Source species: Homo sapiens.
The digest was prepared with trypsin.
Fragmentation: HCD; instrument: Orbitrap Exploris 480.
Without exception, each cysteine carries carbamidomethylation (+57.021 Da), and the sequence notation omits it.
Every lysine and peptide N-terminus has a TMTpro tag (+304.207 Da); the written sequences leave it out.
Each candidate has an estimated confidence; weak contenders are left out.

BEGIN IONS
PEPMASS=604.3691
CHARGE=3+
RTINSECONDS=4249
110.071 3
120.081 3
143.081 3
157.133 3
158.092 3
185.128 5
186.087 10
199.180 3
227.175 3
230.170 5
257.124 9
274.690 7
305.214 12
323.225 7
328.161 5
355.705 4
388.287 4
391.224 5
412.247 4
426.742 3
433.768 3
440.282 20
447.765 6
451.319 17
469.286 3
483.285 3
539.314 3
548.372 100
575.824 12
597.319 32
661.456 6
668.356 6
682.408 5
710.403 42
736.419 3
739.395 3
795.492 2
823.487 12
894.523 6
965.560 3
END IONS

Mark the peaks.
451.319 -> y1, 548.372 -> y2, 274.690 -> y2++, 661.456 -> y3, 597.319 -> b2, 710.403 -> b3, 823.487 -> b4, 894.523 -> b5, 965.560 -> b6, 440.282 -> a1, 682.408 -> a3, 795.492 -> a4, 143.081 -> int(AA), 157.133 -> int(LA-CO), 158.092 -> int(AN-CO), 185.128 -> int(LA), 186.087 -> int(AN), 199.180 -> int(IL-CO), 227.175 -> int(IL), 257.124 -> int(AAN), 328.161 -> int(AANA), 305.214 -> cleaved tag

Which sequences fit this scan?
1. YEILAANAIPK	99%

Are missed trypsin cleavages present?
None present.

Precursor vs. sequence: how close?
Calculated m/z: 604.3689; error: +0.3 ppm.

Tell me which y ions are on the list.
y1, y2 and y3.